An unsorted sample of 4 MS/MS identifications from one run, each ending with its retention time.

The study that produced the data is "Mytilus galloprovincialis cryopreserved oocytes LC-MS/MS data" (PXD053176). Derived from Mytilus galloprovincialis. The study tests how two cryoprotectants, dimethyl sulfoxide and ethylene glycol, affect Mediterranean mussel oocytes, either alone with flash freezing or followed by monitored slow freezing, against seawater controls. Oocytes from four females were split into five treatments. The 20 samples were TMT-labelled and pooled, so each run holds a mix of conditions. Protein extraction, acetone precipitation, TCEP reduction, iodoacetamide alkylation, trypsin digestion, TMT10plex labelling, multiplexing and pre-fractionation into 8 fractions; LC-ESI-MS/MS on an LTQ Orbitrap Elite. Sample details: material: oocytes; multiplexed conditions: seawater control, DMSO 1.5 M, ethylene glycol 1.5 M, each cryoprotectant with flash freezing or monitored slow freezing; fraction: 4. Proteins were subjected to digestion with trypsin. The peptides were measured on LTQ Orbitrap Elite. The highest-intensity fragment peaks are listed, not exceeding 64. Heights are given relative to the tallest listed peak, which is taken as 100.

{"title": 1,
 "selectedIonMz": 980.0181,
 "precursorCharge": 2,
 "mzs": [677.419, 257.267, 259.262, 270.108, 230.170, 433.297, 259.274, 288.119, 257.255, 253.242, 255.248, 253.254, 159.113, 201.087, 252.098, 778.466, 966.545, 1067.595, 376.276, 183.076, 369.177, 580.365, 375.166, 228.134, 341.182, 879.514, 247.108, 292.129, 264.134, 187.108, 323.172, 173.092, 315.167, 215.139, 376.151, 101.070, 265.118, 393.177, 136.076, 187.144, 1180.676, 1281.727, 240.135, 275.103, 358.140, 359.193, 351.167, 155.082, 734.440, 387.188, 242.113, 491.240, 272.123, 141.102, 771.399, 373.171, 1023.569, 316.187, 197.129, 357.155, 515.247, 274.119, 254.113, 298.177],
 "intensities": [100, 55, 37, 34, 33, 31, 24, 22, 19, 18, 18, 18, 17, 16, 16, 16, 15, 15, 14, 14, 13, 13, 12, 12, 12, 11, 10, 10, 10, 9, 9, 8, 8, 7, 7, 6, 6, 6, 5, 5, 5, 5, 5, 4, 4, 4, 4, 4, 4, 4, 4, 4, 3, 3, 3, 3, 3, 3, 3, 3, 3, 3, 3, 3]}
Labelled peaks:
ion	m/z
immonium Q	101.070
immonium Y	136.076
internal SV-CO	159.113
a2	173.092
b2-H2O	183.076
internal SV	187.108
internal TL-CO	187.144
internal TL-H2O	197.129
b2	201.087
internal TL	215.139
internal VQ	228.134
intact tag	230.170
internal YT-H2O	247.108
internal QY-CO	264.134
internal YT	265.118
b3-H2O	270.108
b3	288.119
internal QY	292.129
internal TLT-H2O	298.177
internal SVQ	315.167
internal TLT	316.187
a4	359.193
b4-H2O	369.177
internal QYT-H2O	375.166
y1	376.276
b4	387.188
internal QYT	393.177
y2	433.297
b5	515.247
y3	580.365
y4	677.419
y5	778.466
y6	879.514
y7	966.545
y8	1067.595
y9	1180.676
y10	1281.727
ID: EASVQYTLTSTTPFGK(tmt)
Reliability: 99%
tR = 125.7 min

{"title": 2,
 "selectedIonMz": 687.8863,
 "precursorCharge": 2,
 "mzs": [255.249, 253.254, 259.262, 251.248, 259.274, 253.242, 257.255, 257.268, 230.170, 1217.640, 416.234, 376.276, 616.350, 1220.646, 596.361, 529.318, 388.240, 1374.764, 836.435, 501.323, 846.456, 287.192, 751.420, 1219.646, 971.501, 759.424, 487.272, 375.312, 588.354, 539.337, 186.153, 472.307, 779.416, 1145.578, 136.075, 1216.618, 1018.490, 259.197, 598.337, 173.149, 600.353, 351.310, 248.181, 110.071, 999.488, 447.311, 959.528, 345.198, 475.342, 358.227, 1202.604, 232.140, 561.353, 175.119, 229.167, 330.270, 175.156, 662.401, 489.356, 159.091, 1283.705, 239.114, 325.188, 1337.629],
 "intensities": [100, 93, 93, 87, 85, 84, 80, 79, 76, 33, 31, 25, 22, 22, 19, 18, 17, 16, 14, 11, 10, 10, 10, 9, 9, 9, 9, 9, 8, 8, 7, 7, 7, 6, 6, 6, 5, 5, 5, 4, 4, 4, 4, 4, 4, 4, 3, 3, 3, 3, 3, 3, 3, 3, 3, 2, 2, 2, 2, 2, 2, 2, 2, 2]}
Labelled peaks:
ion	m/z
immonium Y	136.075
intact tag	230.170
a1	259.197
b1	287.192
y1	376.276
a2	388.240
b2	416.234
a3	501.323
b3	529.318
y2	539.337
a4	588.354
y3	596.361
b4-H2O	598.337
b4	616.350
a5	751.420
y4	759.424
b5	779.416
b6	836.435
y5	846.456
precursor	1374.764
ID: (tmt)-GELSYGYK(tmt)
Reliability: 99%
tR = 93.1 min

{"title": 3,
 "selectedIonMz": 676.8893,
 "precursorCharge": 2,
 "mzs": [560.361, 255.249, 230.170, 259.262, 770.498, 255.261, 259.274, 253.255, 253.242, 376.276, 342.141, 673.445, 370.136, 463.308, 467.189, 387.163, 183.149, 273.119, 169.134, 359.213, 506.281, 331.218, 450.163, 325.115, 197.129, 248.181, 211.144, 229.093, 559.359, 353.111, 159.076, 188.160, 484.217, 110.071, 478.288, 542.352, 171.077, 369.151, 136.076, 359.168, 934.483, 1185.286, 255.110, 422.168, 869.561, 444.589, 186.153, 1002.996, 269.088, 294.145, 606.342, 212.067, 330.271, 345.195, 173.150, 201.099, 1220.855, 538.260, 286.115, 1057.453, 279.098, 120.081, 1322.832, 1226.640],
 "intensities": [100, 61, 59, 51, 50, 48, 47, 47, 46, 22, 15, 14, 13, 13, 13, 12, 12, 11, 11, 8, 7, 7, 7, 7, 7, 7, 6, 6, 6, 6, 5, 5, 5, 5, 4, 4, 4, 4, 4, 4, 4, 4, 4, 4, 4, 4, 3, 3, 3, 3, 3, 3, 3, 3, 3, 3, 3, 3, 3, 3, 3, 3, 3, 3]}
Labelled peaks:
ion	m/z
b2	159.076
intact tag	230.170
b3-H2O	255.110
b3	273.119
internal GNN	286.115
a4	359.168
b4-H2O	369.151
b4-NH3	370.136
y1	376.276
b4	387.163
y2	463.308
b5-NH3	467.189
b5	484.217
y3-H2O	542.352
y3	560.361
y4	673.445
y5	770.498
y6	869.561
ID: TGNNPVPLPSK(tmt)
Reliability: 99%
tR = 84.9 min

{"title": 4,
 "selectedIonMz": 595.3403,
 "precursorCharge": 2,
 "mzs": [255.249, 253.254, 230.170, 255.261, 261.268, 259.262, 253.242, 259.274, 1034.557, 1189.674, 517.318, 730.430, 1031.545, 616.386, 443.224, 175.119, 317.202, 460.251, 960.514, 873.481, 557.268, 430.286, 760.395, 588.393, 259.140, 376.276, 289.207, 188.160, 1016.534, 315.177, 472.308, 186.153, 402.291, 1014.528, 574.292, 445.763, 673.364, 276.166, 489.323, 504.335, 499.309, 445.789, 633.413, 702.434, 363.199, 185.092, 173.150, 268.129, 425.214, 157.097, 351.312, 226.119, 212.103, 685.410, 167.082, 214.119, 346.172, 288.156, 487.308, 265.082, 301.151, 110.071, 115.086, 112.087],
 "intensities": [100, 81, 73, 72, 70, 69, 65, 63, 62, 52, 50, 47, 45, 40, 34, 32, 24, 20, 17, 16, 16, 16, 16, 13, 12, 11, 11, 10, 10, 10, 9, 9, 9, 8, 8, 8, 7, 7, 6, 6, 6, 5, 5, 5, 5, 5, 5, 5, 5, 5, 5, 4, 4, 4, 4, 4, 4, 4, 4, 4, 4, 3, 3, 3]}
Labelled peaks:
ion	m/z
immonium R-NH3	112.087
y1	175.119
intact tag	230.170
y2-NH3	259.140
y2	276.166
a1	289.207
internal SVN	301.151
b1	317.202
y3-NH3	346.172
y3	363.199
a2	402.291
b2	430.286
y4-NH3	443.224
y4	460.251
a3	489.323
b3-H2O	499.309
b3	517.318
y5-NH3	557.268
y5	574.292
a4	588.393
b4	616.386
y6	673.364
a5	702.434
b5	730.430
y7	760.395
y8	873.481
precursor	1189.674
ID: (tmt)-SLSVNPSTR
Reliability: 99%
tR = 68.8 min